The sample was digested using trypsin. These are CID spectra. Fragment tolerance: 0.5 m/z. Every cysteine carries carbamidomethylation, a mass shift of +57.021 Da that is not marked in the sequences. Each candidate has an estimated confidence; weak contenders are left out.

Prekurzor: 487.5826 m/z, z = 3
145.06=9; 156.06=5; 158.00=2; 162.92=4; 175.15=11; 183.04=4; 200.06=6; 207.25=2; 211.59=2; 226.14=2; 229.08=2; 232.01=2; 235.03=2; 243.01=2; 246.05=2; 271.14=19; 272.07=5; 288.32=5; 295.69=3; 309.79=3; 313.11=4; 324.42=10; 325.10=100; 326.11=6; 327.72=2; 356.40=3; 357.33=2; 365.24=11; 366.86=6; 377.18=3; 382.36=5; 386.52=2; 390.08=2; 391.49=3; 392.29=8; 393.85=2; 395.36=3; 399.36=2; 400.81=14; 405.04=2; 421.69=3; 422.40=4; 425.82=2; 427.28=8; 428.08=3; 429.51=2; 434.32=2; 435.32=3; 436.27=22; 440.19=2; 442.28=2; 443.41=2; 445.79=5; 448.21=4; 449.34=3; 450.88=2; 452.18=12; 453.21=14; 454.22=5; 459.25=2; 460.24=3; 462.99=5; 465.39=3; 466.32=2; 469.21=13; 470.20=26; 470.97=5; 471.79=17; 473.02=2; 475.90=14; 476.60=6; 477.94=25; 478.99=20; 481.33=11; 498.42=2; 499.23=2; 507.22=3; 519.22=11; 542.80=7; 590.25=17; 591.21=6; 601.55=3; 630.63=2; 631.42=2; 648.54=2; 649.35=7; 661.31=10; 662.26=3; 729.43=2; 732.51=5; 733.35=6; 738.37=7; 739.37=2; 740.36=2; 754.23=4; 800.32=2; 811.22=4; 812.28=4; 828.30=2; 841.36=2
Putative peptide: NKETAGQAAAAATEK (near certain)
Molecular formula: C59H101N19O24
Mass error: -0.5 ppm
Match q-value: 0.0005
Assignments: 365.24 -> b7^2, 377.18 -> y3, 400.81 -> b8^2, 436.27 -> b9^2, 448.21 -> y4, 471.79 -> b10^2, 519.22 -> y5, 590.25 -> y6, 591.21 -> y6+i, 661.31 -> y7, 662.26 -> y7+i, 729.43 -> b7, 800.32 -> b8